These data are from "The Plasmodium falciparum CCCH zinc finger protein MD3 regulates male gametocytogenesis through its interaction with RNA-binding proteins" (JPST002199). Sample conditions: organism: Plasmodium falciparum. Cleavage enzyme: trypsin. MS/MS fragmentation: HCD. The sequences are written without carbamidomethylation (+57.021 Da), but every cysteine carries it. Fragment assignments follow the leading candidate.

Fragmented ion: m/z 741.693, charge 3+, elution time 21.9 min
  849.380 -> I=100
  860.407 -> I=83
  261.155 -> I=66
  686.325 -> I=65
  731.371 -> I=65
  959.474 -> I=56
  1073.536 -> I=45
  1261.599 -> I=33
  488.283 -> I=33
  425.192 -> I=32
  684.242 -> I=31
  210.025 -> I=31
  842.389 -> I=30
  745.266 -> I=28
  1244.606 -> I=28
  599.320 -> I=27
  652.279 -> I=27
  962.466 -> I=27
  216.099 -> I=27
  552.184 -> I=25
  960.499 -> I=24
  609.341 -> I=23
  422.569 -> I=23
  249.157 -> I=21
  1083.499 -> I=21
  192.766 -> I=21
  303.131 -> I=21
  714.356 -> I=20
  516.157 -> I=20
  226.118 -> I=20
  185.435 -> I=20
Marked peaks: 261.155 is y(2) +NK, 488.283 is y(4) +NL, 731.371 is y(6) +NE, 860.407 is y(7) +E, 959.474 is y(8) +V, 1261.599 is y(11) +STN, 686.325 is b(6), 849.380 is b(7) +Y, 425.192 is b(7)²⁺, 962.466 is b(8) +I, 599.320 is y(5)-H2O, 842.389 is y(7)-H2O, 226.118 is b(2)-NH3, 216.099 is internal-SQ, 303.131 is internal-STN
Peptide matches: {"NKNNSQYISTNVENENLNK": "very strong, 99%"}
PTMs: none | Elemental formula: C91H147N29O36 | Share of listed intensity explained: 63% | Backbone bonds with an ion: 8 of 18 | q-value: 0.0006 | Precursor neutral mass: 2222.057 Da